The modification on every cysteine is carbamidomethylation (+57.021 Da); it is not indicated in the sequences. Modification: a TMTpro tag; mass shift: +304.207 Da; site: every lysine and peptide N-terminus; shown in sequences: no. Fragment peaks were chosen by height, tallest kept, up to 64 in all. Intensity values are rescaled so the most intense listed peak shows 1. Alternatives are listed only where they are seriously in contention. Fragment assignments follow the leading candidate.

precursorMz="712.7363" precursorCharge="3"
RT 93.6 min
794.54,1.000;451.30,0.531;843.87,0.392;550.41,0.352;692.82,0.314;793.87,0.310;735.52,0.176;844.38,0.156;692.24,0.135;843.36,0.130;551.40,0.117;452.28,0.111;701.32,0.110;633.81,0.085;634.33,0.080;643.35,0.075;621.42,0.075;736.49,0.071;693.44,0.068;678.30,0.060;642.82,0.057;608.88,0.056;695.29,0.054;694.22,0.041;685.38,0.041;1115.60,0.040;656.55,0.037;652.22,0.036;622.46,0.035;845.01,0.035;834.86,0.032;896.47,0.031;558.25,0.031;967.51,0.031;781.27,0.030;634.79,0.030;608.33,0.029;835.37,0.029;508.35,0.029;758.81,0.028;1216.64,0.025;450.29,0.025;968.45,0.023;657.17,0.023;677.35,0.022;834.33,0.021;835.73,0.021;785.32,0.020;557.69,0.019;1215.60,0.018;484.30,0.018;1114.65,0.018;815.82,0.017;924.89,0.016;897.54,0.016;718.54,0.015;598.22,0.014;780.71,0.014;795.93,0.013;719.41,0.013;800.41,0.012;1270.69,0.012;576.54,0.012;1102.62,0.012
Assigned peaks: 451.30 y1 | 550.41 y2 | 621.42 y3 | 735.52 y4 | 677.35 y10++ | 896.47 b4 | 967.51 b5 | 1215.60 b7 | 608.33 b7++ | 701.32 b9++ | 793.87 b11++ | 843.87 b12++ | 692.24 b9-H2O++ | 452.28 y1 isotope | 551.40 y2 isotope | 622.46 y3 isotope | 736.49 y4 isotope | 897.54 b4 isotope | 968.45 b5 isotope
Proposed peptide: YEWIAFTSVNAVK, 99%
PTMs: only the fixed ones; Formula: C89[13C]14H156N18[15N]4O26; Precursor mass error: -1.9 ppm; Cleavages seen: 8 of 12; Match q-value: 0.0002; Precursor neutral mass: 2135.187 Da

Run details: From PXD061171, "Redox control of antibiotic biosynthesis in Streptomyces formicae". The sample originates from Streptomyces formicae. Experimental condition: material: whole-cell biomass; medium: SFM agar; time: 5 days growth. Digestion: trypsin. Measured on Orbitrap Eclipse (CID). Fragment tolerance: 0.5 m/z.